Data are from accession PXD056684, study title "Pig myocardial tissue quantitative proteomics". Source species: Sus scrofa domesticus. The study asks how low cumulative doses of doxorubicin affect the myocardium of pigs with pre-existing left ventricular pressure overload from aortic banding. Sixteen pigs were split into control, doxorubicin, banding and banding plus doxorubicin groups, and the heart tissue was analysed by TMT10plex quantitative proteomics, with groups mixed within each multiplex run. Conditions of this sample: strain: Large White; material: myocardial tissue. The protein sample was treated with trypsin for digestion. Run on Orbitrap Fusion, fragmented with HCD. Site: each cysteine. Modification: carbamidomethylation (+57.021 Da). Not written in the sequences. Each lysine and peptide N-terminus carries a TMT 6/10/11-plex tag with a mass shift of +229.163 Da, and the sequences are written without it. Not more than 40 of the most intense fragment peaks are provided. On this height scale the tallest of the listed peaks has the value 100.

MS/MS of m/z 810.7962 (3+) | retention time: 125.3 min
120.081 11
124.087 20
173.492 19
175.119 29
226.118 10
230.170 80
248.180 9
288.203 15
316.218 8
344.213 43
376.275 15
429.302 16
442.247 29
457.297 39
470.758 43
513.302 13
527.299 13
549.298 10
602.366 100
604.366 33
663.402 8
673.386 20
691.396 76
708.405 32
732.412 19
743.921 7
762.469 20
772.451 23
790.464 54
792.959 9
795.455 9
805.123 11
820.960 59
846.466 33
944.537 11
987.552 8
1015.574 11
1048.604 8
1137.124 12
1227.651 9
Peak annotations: 120.08: immonium F; 175.12: y1; 226.12: internal PGA; 230.17: cleaved tag; 316.22: a1; 344.21: b1; 429.30: a2; 457.30: b2; 549.30: y5; 602.37: y9++; 604.37: b3; 663.40: a4; 673.39: b4-H2O; 691.40: b4; 708.41: y11++; 743.92: y12++; 762.47: a5; 772.45: b5-H2O; 790.46: b5; 792.96: b11++; 795.46: internal PGAPDK; 805.12: prec-NH3+++; 820.96: y14++; 846.47: y8; 944.54: b7; 987.55: y17++; 1015.57: b8; 1227.65: b10
Best match: NLFSVPGAPDKPTVSSVTR - 0.99
Modifications: only the fixed ones
Elemental formula: C103[13C]8H182N26[15N]2O32
Monoisotopic mass: 2429.3684 Da
Error: -0.7 ppm
Share of listed intensity explained: 78%